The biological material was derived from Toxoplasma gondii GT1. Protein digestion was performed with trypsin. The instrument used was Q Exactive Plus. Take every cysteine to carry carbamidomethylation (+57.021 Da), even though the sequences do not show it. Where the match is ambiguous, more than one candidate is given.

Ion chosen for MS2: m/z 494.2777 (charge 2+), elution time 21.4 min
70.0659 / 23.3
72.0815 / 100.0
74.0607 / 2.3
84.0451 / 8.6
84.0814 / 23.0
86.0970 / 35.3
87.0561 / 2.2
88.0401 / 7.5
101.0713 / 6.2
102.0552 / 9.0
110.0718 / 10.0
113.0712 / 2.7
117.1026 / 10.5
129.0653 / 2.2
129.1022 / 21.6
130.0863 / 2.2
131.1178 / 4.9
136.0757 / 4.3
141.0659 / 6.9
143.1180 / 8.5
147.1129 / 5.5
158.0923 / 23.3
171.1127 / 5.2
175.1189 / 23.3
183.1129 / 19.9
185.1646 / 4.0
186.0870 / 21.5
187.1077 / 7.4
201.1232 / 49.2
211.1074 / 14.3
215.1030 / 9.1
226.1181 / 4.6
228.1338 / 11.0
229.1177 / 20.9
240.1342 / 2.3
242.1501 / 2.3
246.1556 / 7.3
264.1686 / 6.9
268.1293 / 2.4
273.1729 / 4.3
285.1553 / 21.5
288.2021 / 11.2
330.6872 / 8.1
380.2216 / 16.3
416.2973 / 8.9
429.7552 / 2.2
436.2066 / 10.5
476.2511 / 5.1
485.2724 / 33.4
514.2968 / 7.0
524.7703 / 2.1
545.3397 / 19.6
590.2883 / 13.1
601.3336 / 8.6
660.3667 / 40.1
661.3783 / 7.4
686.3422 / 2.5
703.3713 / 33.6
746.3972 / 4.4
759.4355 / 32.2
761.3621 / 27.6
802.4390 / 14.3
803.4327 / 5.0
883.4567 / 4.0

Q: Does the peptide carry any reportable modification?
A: None.

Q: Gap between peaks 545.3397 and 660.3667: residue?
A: A residue mass of 115.0269, that of aspartate (D), matches the observed gap of 115.0270.

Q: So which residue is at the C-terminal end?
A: Residue: arginine (R).

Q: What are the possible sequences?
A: EVVDEKLR [very high, 99%]

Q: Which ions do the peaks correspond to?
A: 72.0815 is V immonium, 84.0451 is E-H2O immonium, 84.0814 is K-NH3 immonium, 86.0970 is L/I immonium, 88.0401 is D immonium, 102.0552 is a1, 158.0923 is y1-NH3, 175.1189 is y1, 187.1077 is int VD-CO, 201.1232 is a2, 211.1074 is b2-H2O, 215.1030 is int VD, 229.1177 is b2, 264.1686 is y4-H2O++, 273.1729 is y4++, 288.2021 is y2, 330.6872 is y5++, 380.2216 is y6++, 416.2973 is y3, 429.7552 is y7++, 485.2724 is precursor-H2O++, 545.3397 is y4, 660.3667 is y5, 759.4355 is y6

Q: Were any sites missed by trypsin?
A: Count: 1. Location: after K6.